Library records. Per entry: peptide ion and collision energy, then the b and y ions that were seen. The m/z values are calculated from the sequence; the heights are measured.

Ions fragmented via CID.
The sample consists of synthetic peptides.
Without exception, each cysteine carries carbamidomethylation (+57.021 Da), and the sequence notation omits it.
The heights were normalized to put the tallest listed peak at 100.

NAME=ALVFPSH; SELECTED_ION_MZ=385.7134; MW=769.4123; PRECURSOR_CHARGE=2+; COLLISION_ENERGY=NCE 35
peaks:
156.0768(2) = y1
185.1284(45) = b2
284.1969(29) = b3
293.6528(16) = y5^2
340.1616(12) = y3
350.1949(2) = y6^2
431.2653(7) = b4
487.2299(55) = y4
586.2984(100) = y5
END

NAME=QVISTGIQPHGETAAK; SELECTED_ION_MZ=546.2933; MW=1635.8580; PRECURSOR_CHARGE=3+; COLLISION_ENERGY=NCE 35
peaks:
218.1499(1) = y2
228.1343(6) = b2
260.1423(1) = y5^2
341.2183(9) = b3
357.1825(5) = y7^2
390.2347(3) = y4
405.7089(34) = y8^2
428.2504(2) = b4
469.7382(16) = y9^2
519.2773(5) = y5
526.2802(12) = y10^2
529.2980(94) = b5
531.2905(2) = b10^2
554.7909(43) = y11^2
576.2988(8) = y6
586.3195(1) = b6
605.3148(33) = y12^2
648.8307(76) = y13^2
699.4036(2) = b7
705.3728(100) = y14^2
710.3650(1) = b14^2
713.3577(4) = y7
745.8835(4) = b15^2
754.9070(2) = y15^2
810.4105(48) = y8
938.4690(2) = y9
END

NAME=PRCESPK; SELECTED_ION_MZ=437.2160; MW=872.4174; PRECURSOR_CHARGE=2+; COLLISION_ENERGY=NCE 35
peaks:
147.1128(10) = y1
244.1656(35) = y2
254.1611(7) = b2
272.1208(2) = b4^2
315.6368(11) = b5^2
331.1976(30) = y3
364.1632(25) = b6^2
388.6896(7) = y6^2
414.1918(7) = b3
460.2402(5) = y4
543.2344(100) = b4
620.2708(8) = y5
630.2664(64) = b5
727.3192(6) = b6
END